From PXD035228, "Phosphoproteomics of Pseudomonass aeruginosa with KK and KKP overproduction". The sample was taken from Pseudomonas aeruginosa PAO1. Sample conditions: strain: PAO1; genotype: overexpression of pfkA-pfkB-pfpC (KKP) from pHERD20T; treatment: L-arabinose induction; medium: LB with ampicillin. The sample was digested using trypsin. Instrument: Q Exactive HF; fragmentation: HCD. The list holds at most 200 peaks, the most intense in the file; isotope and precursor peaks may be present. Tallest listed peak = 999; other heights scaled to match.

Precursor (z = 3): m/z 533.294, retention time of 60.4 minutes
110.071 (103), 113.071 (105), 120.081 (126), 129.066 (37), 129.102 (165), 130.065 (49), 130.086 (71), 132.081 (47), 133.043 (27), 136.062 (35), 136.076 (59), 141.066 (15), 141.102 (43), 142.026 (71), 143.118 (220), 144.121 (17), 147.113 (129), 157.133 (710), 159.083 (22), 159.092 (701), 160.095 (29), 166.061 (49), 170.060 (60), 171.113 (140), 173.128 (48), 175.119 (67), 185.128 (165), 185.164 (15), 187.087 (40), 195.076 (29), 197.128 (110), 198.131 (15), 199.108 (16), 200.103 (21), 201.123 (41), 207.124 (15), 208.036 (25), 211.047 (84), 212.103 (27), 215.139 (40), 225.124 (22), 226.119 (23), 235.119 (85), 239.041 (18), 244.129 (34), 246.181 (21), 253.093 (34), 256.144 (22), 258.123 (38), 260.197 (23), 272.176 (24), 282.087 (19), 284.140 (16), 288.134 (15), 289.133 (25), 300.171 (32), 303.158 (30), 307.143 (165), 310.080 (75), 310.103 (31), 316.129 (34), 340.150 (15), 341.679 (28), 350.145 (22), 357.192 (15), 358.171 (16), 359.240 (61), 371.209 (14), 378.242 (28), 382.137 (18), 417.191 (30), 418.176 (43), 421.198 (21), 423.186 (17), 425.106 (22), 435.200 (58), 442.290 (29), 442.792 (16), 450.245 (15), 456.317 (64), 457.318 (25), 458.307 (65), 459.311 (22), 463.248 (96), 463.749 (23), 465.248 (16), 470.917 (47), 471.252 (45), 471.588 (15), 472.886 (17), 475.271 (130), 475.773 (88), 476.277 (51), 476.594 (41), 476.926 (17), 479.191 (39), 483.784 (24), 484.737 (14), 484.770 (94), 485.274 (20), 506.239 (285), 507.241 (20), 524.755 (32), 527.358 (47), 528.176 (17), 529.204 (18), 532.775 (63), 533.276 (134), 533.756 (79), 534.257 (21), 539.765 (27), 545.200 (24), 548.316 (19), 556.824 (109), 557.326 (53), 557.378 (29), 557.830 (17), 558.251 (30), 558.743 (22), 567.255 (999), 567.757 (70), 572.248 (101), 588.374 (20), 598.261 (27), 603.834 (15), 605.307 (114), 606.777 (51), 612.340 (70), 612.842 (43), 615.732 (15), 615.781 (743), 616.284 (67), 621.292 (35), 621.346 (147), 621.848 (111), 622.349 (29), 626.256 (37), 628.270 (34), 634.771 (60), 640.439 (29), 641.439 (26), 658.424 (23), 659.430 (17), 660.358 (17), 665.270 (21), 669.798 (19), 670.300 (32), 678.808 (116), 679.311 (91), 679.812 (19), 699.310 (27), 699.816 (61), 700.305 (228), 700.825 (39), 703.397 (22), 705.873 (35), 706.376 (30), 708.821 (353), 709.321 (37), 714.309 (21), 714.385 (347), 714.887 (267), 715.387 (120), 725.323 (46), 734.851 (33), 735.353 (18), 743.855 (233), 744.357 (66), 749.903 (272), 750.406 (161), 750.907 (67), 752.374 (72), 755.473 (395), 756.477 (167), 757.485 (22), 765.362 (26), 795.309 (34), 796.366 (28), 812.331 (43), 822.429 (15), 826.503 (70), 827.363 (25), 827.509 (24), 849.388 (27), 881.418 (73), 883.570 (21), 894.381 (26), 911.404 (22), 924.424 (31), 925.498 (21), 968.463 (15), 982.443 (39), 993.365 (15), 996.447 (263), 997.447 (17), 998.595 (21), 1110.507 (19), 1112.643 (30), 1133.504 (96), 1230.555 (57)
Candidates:
1. VAWENDKPTVVALR: 0.99
Modified residues: none; Calculated mass: 1596.8624 Da; Share of listed intensity explained: 29%; Bond coverage: 12 of 13; Precursor neutral mass: 1596.860 Da
Peak assignments: y_1 at 175.119; y_3 at 359.240; y_4 at 458.307; y_5 at 557.378; y_6 at 658.424; y_7 at 755.473; y_7++ at 378.242; y_8 at 883.570; y_8++ at 442.290; y_9 at 998.595; y_10 at 1112.643; y_10++ at 556.824; y_11++ at 621.346; y_12++ at 714.385; y_12+++ at 476.594; y_13++ at 749.903; b_2 at 171.113; b_3 at 357.192; y_10-NH3++ at 548.316; y_11-H2O++ at 612.340; y_12-NH3++ at 705.873; a_2 at 143.118; int NDK at 358.171; int WEND at 545.200; W immonium at 159.092; a_2 isotope at 144.121; W immonium isotope at 160.095; y_8++ isotope at 442.792; y_4 isotope at 459.311; y_12+++ isotope at 476.926; y_10++ isotope at 557.326; y_10++ 2nd isotope at 557.830; y_11-H2O++ isotope at 612.842; y_11++ isotope at 621.848; y_11++ 2nd isotope at 622.349; y_6 isotope at 659.430; y_12-NH3++ isotope at 706.376; y_12++ isotope at 714.887; y_12++ 2nd isotope at 715.387; y_13++ isotope at 750.406; y_13++ 2nd isotope at 750.907; y_7 isotope at 756.477; y_7 2nd isotope at 757.485